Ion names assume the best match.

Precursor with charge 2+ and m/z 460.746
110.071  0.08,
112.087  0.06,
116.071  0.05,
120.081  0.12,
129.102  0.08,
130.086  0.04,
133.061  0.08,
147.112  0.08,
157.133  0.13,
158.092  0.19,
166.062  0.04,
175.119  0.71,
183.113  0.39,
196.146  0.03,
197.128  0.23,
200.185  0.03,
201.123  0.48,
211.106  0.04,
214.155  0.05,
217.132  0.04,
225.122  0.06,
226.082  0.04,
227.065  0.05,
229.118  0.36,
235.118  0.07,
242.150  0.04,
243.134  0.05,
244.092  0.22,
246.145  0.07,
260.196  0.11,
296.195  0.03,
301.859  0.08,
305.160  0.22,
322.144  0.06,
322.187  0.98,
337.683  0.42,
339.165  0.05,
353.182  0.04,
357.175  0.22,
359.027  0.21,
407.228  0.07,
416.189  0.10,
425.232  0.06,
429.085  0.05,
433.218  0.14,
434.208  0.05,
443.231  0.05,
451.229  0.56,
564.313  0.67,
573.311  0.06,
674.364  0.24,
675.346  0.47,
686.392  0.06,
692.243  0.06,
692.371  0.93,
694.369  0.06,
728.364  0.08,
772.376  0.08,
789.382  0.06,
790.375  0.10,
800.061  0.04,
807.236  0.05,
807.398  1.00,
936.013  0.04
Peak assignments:
m/z 175.119: y_1
m/z 322.187: y_2
m/z 451.229: y_3
m/z 564.313: y_4
m/z 692.371: y_5
m/z 807.398: y_6
m/z 229.118: b_2
m/z 357.175: b_3
m/z 158.092: y_1-NH3
m/z 305.160: y_2-NH3
m/z 433.218: y_3-H2O
m/z 674.364: y_5-H2O
m/z 675.346: y_5-NH3
m/z 337.683: y_5-H2O^2
m/z 789.382: y_6-H2O
m/z 790.375: y_6-NH3
m/z 211.106: b_2-H2O
m/z 339.165: b_3-H2O
m/z 728.364: b_6-H2O
m/z 201.123: a_2
m/z 214.155: internal QL-CO
m/z 225.122: internal LE-H2O
m/z 242.150: internal QL
m/z 243.134: internal LE
m/z 244.092: internal DQ
m/z 112.087: imm R-NH3
m/z 120.081: imm F
Peptide call: LDQLEFR, firm
PTMs: none | Monoisotopic mass: 919.4763 Da | Explained intensity: 75% | Measured neutral mass: 919.477 Da

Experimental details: The digest was prepared with trypsin. MS/MS on Q Exactive, fragmentation by HCD.